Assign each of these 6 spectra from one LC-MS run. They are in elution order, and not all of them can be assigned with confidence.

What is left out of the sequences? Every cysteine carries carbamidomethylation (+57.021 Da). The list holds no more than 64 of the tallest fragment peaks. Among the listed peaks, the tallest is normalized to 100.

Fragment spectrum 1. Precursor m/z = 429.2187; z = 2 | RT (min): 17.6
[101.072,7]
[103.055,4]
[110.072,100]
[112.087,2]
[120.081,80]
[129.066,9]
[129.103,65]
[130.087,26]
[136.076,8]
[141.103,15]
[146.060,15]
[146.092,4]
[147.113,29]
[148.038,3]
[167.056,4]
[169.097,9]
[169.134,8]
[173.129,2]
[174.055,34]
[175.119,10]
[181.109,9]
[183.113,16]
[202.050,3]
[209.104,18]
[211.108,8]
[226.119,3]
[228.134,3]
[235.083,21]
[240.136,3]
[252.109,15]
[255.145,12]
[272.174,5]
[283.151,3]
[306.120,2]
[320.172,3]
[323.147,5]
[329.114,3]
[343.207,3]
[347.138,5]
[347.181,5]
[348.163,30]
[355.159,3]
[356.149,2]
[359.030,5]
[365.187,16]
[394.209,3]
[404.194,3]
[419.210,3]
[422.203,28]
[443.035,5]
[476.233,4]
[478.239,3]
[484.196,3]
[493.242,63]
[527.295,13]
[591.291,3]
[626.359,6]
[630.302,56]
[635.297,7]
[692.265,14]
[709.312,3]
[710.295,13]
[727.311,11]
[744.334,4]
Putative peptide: LNHAGW(diox)K
Chance of being right: 0.90
Modified residues: dioxidation on W6
Formula: C38H56N12O11
Error: +4.3 ppm
Matched intensity: 60%
Protein: Flagellar filament outer layer protein FlaA (HMPREF9195_00015, A0AA87NS52)
Precursor neutral mass: 856.423 Da
Stretches of unproven order: none
What each peak is:
101.072: internal AG-CO
110.072: imm(H)
129.066: internal AG
129.103: y1-H2O
130.087: y1-NH3
147.113: y1
181.109: internal HA-CO
209.104: internal HA
211.108: b2-NH3
228.134: b2
252.109: internal NH
323.147: internal NHA
347.138: internal AGW(diox)
347.181: b3-H2O
348.163: b3-NH3
365.187: b3
404.194: y3-H2O
419.210: b4-NH3
422.203: y3
476.233: b5-NH3
484.196: internal HAGW(diox)
493.242: b5
630.302: y5
727.311: y6-NH3
744.334: y6

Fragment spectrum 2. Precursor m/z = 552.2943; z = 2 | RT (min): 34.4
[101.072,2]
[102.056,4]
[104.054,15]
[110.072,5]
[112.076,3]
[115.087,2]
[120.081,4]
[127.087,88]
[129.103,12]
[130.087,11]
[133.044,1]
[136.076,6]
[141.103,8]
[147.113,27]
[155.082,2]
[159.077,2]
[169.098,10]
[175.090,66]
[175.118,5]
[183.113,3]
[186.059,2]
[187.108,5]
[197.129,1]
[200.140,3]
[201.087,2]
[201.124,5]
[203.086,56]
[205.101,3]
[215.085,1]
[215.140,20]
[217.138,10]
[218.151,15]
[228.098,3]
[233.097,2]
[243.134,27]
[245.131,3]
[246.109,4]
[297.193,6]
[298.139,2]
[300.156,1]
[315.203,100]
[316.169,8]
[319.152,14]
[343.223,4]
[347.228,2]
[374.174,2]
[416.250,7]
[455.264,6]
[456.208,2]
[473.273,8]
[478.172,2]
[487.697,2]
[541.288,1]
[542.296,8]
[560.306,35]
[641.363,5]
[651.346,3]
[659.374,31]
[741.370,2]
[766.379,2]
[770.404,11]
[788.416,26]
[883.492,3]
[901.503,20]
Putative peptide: AMLEVSGTPAK
Chance of being right: 0.75
Also possible: something else, probability 0.25
Precursor neutral mass: 1102.574 Da
What each peak is:
102.056: imm(E)
104.054: imm(M)
129.103: y1-H2O
130.087: y1-NH3
141.103: internal PA-CO
147.113: y1
159.077: internal GT
169.098: internal PA
175.090: a2
187.108: internal VS
200.140: y2-H2O
201.124: y2-NH3
203.086: b2
215.140: internal LE-CO
217.138: internal ML-CO
218.151: y2
228.098: internal SGT-H2O
243.134: internal LE
245.131: internal ML
246.109: internal SGT
297.193: y3-H2O
315.203: y3
316.169: b3
374.174: internal MLE
416.250: y4
455.264: y5-H2O
473.273: y5
542.296: y6-H2O
560.306: y6
641.363: y7-H2O
659.374: y7
770.404: y8-H2O
788.416: y8
883.492: y9-H2O
901.503: y9

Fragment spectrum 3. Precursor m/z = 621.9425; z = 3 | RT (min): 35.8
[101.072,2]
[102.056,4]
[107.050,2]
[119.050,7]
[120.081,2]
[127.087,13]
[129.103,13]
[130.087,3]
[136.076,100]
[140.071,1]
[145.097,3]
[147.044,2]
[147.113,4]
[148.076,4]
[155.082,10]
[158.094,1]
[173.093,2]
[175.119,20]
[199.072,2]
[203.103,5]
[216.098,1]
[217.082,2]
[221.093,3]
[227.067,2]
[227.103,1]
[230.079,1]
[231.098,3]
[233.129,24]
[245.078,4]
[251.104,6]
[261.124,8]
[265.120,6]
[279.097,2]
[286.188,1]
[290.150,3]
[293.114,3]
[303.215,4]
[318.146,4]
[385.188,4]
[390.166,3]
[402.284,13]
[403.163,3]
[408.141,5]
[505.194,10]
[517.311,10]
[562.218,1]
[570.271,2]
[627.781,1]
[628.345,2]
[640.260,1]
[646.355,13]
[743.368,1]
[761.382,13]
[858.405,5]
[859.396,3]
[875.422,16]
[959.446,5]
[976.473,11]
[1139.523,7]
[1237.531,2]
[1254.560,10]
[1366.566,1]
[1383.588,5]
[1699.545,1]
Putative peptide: not identified
Precursor neutral mass: 1862.806 Da

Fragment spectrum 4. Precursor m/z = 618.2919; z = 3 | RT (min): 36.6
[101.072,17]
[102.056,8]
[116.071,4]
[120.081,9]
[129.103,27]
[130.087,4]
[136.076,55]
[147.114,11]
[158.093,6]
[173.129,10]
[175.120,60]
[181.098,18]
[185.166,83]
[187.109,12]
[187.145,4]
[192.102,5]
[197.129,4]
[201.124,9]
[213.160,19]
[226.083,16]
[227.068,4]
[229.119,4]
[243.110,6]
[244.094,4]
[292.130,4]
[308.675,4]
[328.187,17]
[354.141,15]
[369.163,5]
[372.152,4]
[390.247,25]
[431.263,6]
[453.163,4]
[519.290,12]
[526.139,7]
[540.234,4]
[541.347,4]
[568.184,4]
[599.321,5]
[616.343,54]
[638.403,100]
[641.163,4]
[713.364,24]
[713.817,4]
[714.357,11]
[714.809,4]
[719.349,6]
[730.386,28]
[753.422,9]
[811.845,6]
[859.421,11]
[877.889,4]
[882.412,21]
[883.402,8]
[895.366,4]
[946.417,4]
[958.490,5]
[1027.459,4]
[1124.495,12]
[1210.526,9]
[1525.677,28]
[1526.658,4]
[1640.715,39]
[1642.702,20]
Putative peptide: VLDVTDDDVENPESKR, carrying a sodium ion in place of a proton (+21.982 Da) at an undetermined site
Chance of being right: 0.90
Protein: Cytoplasmic filament protein A (HMPREF9195_01618, A0AA87TEN0)
Precursor neutral mass: 1851.854 Da
What each peak is:
102.056: imm(E)
158.093: y1-NH3
173.129: internal VT-CO
175.120: y1
185.166: a2
201.124: internal VT
213.160: b2
226.083: internal EN-H2O
229.119: internal LD
244.094: internal EN
308.675: y5++
328.187: b3
390.247: y3
453.163: internal VTDD(na)
519.290: y4
599.321: y5-NH3
616.343: y5
713.364: y6-NH3
730.386: y6
811.845: y14-H2O++
859.421: y7
895.366: b8
958.490: y8
1210.526: y10
1525.677: y13
1640.715: y14

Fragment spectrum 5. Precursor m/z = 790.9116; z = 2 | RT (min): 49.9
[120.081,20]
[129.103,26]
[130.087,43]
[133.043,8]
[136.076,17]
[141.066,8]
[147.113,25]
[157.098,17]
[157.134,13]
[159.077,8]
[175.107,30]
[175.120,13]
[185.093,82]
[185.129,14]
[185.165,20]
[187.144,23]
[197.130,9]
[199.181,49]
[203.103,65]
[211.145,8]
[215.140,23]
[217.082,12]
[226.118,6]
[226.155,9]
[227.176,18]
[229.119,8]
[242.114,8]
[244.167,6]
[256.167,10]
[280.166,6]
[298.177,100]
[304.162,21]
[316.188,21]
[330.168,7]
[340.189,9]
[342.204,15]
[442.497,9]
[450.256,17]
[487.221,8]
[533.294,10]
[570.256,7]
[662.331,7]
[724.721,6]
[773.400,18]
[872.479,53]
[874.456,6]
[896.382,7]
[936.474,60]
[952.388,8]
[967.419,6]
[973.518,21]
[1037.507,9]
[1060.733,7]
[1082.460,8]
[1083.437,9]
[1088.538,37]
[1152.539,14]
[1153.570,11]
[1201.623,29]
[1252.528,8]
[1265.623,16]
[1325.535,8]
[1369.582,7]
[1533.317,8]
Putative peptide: TTLLDTPLEM(ox)TTTK
Chance of being right: 0.75
Also possible: something else, probability 0.25
Precursor neutral mass: 1579.809 Da
What each peak is:
129.103: y1-H2O
130.087: y1-NH3
147.113: y1
175.107: a2
185.093: b2-H2O
187.144: internal TL-CO
197.130: internal TL-H2O
199.181: internal LL-CO
203.103: b2
211.145: internal PL
215.140: internal TL
217.082: internal DT
227.176: internal LL
229.119: internal LD
298.177: b3-H2O
316.188: b3
330.168: internal LDT
340.189: internal PLE
342.204: internal LLD
450.256: y4
487.221: internal PLEM(ox)
533.294: y5-CH4SO
872.479: y8-CH4SO
936.474: y8
973.518: y9-CH4SO
1037.507: y9
1152.539: y10
1265.623: y11

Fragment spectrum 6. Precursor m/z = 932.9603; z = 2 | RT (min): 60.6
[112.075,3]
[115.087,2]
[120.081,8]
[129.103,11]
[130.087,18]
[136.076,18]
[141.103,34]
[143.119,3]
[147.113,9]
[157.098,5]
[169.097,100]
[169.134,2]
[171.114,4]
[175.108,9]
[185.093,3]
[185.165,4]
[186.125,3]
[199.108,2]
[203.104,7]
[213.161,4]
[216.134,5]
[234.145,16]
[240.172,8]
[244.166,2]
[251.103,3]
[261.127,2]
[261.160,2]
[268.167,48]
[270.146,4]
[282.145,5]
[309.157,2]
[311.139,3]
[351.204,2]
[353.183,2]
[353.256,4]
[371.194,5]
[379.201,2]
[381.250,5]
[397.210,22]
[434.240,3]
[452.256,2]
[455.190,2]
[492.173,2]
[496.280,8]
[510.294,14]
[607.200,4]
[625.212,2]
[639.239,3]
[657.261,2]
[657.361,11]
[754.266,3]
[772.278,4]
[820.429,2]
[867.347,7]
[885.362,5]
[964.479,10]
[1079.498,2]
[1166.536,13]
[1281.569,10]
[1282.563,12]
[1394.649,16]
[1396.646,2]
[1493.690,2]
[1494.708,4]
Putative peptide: VGRGDAQSYCFLIYSK via the M+1 peak
Chance of being right: 0.80
Also possible: something else, probability 0.20
Precursor neutral mass: 1863.906 Da (M+1 peak)
What each peak is:
120.081: imm(F)
129.103: a2
130.087: y1-NH3
136.076: imm(Y)
147.113: y1
157.098: b2
216.134: y2-H2O
234.145: y2
379.201: y3-H2O
397.210: y3
510.294: y4
1494.708: y12

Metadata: The sample: organism: Treponema sp. T19; material: cell pellet. Proteins were subjected to digestion with trypsin. For these measurements the instrument was Q Exactive.